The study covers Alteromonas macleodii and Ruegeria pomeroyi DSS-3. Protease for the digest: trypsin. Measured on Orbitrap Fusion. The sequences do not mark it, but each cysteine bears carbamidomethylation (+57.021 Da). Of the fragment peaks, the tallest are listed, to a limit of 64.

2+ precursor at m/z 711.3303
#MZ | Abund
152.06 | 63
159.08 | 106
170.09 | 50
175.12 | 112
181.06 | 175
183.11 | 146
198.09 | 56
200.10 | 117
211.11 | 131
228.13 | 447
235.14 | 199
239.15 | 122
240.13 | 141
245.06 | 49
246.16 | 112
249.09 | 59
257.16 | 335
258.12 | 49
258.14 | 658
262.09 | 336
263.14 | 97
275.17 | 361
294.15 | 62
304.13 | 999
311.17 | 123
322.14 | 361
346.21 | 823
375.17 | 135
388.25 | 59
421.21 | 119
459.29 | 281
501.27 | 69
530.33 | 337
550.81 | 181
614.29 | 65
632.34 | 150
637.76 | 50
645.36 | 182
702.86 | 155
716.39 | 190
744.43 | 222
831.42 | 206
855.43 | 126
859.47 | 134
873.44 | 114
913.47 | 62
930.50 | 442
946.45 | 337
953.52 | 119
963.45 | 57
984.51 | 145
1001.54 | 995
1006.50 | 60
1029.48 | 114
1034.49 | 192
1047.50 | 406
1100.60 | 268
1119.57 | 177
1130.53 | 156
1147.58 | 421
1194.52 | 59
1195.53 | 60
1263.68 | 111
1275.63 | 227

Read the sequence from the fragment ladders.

The precursor has m/z 711.3303 and charge 2+, which gives a neutral mass of 1420.646 Da.

Series: y; read from: C-terminus; start: water plus a proton (19.018):
y2 275.17: +256.15 = perhaps K + Q (order unknown)
y3 346.21: +71.04 = A
y4 459.29: +113.08 = L/I
y5 530.33: +71.04 = A
y6 645.36: +115.03 = D
y7 716.39: +71.03 = A
y8 831.42: +115.03 = D
y9 946.45: +115.03 = D
y10 1047.50: +101.05 = T
y11 1194.52: +147.02 = M(+15.99)
From the last y ion to the whole peptide (MH+): 227.13 = perhaps A + R, or L/I + N, or Q + V (order unknown)

b ladder, read from the N-terminal end, beginning with a proton (1.007):
b2 228.13: +227.12 = perhaps A + R, or L/I + N, or Q + V (order unknown)
b3 375.17: +147.04 = M(+15.99)

Partial sequence: [227.12 Da]M[Oxidation]TDDADALA[256.15 Da]. Leu and Ile weigh the same, so both are written L.

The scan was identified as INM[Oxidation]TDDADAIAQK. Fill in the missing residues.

227.12: IN, 227.127 by calculation
256.15: QK, 256.154 by calculation
Whole peptide: calculated 1420.650 Da, measured 1420.646.

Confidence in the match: high
Marked peaks: 346.21 is y3 | 258.14 is y2-17 | 228.13 is b2 | 1047.50 is y10 | 275.17 is y2 | 946.45 is y9 | 530.33 is y5 | 257.16 is y2-18 | 459.29 is y4 | 831.42 is y8 | 716.39 is y7 | 645.36 is y6 | 1130.53 is y11-64 | 375.17 is b3 | 211.11 is b2-17 | 311.17 is b3-64 | 1029.48 is y10-18 | 1195.53 is y11 iso1 | 1194.52 is y11
Probably mixed in: GTYVAADREALQK, charge 2, m/z 711.37; its peaks: 159.08 is b2 | 322.14 is b3 | 388.25 is y3 | 421.21 is b4 | 744.43 is y6 | 859.47 is y7 | 930.50 is y8 | 963.45 is b9 | 1001.54 is y9 | 1034.49 is b10 | 1100.60 is y10 | 1147.58 is b11 | 1263.68 is y11 | 1275.63 is b12